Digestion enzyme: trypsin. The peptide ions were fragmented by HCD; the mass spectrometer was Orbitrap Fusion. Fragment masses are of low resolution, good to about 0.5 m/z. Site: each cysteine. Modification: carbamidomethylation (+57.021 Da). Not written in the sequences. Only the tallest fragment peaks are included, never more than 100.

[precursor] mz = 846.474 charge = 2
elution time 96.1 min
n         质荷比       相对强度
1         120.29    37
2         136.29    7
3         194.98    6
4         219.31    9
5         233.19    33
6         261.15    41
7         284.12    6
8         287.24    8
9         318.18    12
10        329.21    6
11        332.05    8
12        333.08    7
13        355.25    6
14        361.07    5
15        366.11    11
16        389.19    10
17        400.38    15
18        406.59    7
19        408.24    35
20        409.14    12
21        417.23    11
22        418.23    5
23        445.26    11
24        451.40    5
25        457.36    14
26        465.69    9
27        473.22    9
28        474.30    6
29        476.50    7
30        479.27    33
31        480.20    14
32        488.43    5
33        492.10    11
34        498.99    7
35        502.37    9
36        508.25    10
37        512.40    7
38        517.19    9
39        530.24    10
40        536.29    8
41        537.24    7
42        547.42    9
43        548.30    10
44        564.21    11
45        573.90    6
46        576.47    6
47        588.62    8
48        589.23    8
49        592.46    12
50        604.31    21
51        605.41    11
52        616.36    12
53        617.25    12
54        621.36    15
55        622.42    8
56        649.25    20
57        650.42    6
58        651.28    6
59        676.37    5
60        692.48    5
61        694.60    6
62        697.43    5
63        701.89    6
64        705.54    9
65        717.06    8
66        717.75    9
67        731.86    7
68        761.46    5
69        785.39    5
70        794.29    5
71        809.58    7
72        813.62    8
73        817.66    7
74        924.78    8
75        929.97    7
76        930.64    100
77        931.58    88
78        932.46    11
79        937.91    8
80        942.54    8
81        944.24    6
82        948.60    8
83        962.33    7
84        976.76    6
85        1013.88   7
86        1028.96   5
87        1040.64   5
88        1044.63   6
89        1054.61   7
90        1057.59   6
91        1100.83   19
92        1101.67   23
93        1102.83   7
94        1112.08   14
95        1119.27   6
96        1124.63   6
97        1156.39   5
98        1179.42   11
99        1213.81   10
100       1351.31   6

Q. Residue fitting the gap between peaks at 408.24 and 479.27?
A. For a gap of 71.03, the match is alanine (A), with residue mass 71.04.

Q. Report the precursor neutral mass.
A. With 1.00728 as the proton mass, (m/z − 1.00728) × 2 = 1690.933 Da.

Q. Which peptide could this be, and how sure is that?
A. FLFALGIPQIGESTAK
Certainty: high

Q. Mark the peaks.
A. 705.54 y7; 417.23 y8²⁺; 930.64 y9; 1213.81 y12; 261.15 b2; 408.24 b3; 479.27 b4; 649.25 b6; 233.19 a2; 451.40 a4; 621.36 a6; 592.46 b5 or y6; 1100.83 b10 or y11; 409.14 b3 13C; 480.20 b4 13C; 650.42 b6 13C

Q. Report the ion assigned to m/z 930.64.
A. m/z 930.64 represents y9, namely the last 9 residues (PQIGESTAK), charge 1+.

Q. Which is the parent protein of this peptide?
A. DNA ligase (ligA, A9VWA4), residues 570 to 585.

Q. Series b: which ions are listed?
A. b2, b3, b4 and b6.